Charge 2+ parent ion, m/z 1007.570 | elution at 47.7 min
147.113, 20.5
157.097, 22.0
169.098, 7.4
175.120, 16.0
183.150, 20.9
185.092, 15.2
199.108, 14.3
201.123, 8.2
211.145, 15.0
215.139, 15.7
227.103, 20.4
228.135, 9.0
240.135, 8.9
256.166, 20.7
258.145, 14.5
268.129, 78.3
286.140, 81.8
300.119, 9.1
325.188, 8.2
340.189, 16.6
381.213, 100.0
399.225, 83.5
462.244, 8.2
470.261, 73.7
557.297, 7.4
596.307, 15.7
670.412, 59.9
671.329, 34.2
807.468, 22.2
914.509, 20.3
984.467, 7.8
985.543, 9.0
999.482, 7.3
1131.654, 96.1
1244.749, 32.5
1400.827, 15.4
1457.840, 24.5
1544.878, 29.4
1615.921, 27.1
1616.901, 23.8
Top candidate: (fo)-GVTIASGGVLPNIHPELLAK (90%)
Mods: formylation on the N-terminus; Calculated monoisotopic mass: 2013.1259 Da; Share of listed intensity explained: 88%; Cleavages seen: 12 of 19; Source protein: Core histone macro-H2A.1 (Macroh2a1, Q9QZQ8); Residues: 97-116; Protein's organism: Mus musculus; Order not shown by the fragments: G1-V2, P11-I13, P15-A19
Peak annotations:
147.113,y1
157.097,a2
183.150,internal-LP-CO
185.092,b2
199.108,internal-PE-CO
201.123,y2-NH3
211.145,internal-LP
215.139,internal-TI
227.103,internal-PE
228.135,internal-NI
258.145,a3
268.129,b3-H2O
286.140,b3
325.188,internal-LPN
340.189,internal-PEL
381.213,b4-H2O
399.225,b4
462.244,internal-PNIH
470.261,b5
557.297,b6
596.307,b7-H2O
670.412,y6
671.329,b8
807.468,y7
1131.654,y10
1244.749,y11
1400.827,y13
1457.840,y14
1544.878,y15
1615.921,y16

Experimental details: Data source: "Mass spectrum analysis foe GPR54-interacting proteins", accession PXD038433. Species sampled: Mus musculus. Experimental condition: strain: RAW264.7; material: macrophage cell line whole-cell lysate; time: 20 minutes; extract: anti-Gpr54 immunoprecipitation, on-bead tryptic digest. The protease used was trypsin. Recorded with HCD fragmentation (instrument: Q Exactive).